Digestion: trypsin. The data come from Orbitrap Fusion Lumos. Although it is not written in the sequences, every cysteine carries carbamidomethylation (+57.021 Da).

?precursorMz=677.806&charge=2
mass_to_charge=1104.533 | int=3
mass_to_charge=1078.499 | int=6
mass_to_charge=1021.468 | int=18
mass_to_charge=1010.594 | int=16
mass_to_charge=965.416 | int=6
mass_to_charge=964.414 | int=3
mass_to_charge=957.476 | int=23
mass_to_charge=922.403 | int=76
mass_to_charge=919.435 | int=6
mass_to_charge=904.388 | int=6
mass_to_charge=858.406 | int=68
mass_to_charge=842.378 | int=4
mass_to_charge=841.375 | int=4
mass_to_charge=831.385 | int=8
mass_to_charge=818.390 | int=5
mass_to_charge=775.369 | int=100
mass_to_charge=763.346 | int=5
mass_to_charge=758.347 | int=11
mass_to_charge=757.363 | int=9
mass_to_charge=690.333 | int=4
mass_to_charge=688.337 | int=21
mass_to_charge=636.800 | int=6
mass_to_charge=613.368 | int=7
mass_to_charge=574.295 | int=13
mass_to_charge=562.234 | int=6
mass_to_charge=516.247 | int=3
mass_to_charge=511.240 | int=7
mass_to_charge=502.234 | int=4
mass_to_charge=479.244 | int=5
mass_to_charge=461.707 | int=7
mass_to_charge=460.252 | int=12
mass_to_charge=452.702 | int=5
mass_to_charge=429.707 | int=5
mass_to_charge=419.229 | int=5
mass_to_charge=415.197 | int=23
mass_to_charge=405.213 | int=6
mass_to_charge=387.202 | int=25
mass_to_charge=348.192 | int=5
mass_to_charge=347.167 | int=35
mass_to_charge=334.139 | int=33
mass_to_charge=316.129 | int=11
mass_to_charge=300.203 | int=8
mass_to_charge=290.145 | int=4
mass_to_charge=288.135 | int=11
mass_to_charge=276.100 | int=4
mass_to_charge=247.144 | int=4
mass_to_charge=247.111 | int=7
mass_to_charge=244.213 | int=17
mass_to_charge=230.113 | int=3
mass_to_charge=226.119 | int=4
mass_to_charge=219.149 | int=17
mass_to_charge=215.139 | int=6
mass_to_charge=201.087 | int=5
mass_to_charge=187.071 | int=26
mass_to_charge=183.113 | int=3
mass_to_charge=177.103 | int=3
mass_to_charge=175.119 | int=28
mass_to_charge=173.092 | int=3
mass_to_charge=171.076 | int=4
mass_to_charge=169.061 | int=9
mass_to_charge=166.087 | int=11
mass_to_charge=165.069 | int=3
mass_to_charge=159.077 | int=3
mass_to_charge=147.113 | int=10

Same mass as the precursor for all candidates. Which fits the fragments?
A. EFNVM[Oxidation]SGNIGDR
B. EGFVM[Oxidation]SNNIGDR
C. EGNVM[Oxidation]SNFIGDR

B, that is, EGFVM[Oxidation]SNNIGDR. Ion matches (b and y): 6 for A, 13 for B and 5 for C.

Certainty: very strong, 99%
Peak annotations:
159.077 → a2
169.061 → b2-H2O
175.119 → y1
187.071 → b2
219.149 → internal FV-CO
247.111 → internal VM[Oxidation]
247.144 → internal FV
290.145 → y2
316.129 → b3-H2O
334.139 → b3
347.167 → y3
415.197 → b4-H2O
429.707 → y8-CH4SO 2+
452.702 → y8-H2O 2+
460.252 → y4
461.707 → y8 2+
479.244 → y9-CH4SO 2+
502.234 → y9-H2O 2+
511.240 → y9 2+
516.247 → b5-CH4SO
562.234 → b5-H2O
574.295 → y5
688.337 → y6
757.363 → y7-H2O
758.347 → y7-NH3
775.369 → y7
858.406 → y8-CH4SO
904.388 → y8-H2O
922.403 → y8
957.476 → y9-CH4SO
1021.468 → y9